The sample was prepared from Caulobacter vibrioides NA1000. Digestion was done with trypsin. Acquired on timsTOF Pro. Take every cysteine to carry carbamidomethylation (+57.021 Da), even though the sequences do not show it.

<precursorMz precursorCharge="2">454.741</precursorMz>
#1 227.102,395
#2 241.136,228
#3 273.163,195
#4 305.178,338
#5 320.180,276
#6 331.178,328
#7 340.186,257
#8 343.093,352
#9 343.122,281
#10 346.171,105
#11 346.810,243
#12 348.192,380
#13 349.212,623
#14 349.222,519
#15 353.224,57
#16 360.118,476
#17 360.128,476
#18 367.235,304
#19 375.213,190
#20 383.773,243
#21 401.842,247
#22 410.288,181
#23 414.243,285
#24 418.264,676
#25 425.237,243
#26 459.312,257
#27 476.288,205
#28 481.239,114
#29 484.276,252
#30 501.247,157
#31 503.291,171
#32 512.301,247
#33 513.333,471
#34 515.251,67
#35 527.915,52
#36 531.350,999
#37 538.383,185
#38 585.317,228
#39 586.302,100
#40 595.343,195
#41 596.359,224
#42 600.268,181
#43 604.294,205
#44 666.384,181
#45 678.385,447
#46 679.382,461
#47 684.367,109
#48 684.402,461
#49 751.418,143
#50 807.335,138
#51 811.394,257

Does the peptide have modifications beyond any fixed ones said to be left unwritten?
Yes, the peptide is modified: oxidation on M3.

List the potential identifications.
#1 ETM[+15.9949]LISAK (confidence 99%)

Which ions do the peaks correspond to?
y3 = 305.178 | y4 = 418.264 | y5 = 531.350 | y6 = 678.385 | b5 = 604.294 | y5-H2O = 513.333 | y6-NH3++ = 331.178 | b3-H2O = 360.118 | b5-H2O = 586.302

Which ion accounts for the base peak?
The peak at m/z 531.350 is assigned to y5, which represents the last 5 residues (LISAK), charge 1+.

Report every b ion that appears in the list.
b5.

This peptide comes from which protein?
Valine--tRNA ligase (valS, Q9A8N3), residues 729 to 736.

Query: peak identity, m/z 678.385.
m/z 678.385 corresponds to y6, i.e. the last 6 residues (MLISAK), charge 1+.